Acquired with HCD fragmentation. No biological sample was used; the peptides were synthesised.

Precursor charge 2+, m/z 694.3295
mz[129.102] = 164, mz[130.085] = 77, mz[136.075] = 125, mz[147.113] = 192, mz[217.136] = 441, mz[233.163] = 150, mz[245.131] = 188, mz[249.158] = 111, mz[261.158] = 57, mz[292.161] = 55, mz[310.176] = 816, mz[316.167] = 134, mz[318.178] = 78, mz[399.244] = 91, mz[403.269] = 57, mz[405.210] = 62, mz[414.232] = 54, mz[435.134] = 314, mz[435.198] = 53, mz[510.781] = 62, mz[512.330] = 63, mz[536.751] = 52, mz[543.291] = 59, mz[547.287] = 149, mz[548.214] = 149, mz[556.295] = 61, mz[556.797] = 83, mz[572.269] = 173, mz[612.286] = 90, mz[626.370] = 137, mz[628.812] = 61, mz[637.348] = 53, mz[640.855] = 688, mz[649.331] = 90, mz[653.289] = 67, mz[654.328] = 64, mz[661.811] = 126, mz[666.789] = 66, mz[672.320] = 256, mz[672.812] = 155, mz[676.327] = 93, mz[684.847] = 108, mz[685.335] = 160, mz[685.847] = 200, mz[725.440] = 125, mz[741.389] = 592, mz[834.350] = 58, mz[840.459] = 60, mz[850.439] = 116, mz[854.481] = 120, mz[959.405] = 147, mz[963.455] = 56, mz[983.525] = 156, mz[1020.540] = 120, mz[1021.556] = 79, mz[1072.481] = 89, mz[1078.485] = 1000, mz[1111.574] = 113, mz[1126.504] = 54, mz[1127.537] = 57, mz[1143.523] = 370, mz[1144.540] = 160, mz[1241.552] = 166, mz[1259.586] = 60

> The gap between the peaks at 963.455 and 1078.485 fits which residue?
The two peaks differ by 115.030; this matches aspartate (D), residue mass 115.027.

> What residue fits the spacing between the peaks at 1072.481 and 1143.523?
The separation is 71.042, consistent with alanine (A) at residue mass 71.037.

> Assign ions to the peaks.
147.113	y1
310.176	y2
959.405	y7
1072.481	y8
536.751	y8^2
1143.523	y9
572.269	y9^2
628.812	y10^2
245.131	b2
316.167	b3
963.455	b8
1078.485	b9
1241.552	b10
129.102	y1-H2O
130.085	y1-NH3
1126.504	y9-NH3
217.136	a2
685.335	precursor-H2O^2
136.075	imm. Y

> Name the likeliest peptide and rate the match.
- MIALSRMC[+57.0215]DYK (firm)

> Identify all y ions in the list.
y1, y2, y7, y8, y9 and y10.

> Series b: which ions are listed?
b2, b3, b8, b9 and b10.

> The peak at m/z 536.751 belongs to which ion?
Identity of m/z 536.751: y8^2 - the last 8 residues (LSRMCDYK), charge 2+.